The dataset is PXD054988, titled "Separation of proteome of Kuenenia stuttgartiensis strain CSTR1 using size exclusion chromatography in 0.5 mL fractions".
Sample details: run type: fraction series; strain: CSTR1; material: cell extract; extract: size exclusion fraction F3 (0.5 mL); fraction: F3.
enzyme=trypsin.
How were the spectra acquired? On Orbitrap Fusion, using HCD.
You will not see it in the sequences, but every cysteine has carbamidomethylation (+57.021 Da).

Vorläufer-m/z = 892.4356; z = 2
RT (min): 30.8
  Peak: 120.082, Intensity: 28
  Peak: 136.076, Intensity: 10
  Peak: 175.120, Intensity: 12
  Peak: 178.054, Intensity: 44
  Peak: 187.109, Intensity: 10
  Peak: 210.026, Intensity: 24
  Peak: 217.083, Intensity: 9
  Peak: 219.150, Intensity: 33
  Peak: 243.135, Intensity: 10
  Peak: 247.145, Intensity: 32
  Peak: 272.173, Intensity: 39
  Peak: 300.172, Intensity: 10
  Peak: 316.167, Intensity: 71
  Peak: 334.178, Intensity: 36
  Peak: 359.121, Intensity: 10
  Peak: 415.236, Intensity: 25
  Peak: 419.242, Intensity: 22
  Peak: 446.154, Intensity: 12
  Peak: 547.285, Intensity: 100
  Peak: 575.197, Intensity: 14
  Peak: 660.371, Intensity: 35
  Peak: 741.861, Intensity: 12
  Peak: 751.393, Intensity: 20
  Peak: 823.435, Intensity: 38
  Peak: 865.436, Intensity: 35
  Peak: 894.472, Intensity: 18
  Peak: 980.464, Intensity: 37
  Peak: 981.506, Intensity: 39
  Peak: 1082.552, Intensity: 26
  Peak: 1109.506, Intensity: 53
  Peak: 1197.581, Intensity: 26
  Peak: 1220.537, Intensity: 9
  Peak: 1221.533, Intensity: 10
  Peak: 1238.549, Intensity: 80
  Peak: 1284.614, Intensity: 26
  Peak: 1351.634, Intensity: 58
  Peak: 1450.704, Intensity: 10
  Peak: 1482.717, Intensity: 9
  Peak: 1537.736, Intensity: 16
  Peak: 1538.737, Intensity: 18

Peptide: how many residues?
Length: 15 residues.

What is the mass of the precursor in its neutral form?
It is 1782.857 Da, since (m/z − 1.00728) × 2 gives that value.

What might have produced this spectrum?
VFSVLEEDNGFQFPR (0.99)

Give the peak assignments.
ion	m/z
y(10)	1238.549
b(3)-H2O	316.167
y(11)	1351.634
y(9)	1109.506
y(2)	272.173
y(8)	980.464
b(3)	334.178
y(7)	865.436
a(2)	219.150
b(2)	247.145
imm. F	120.082
b(4)-H2O	415.236
y(3)	419.242
y(6)	751.393
y(13) 13C	1538.737
y(13)	1537.736
y(1)	175.120
y(10)-NH3	1221.533
int. EDN	359.121
int. SV	187.109
y(12)	1450.704
int. LE	243.135

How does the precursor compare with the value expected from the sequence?
Error -0.6 ppm vs. calculated m/z 892.4361.

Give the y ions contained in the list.
y1, y2, y3, y6, y7, y8, y9, y10, y11, y12 and y13.

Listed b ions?
b2 and b3.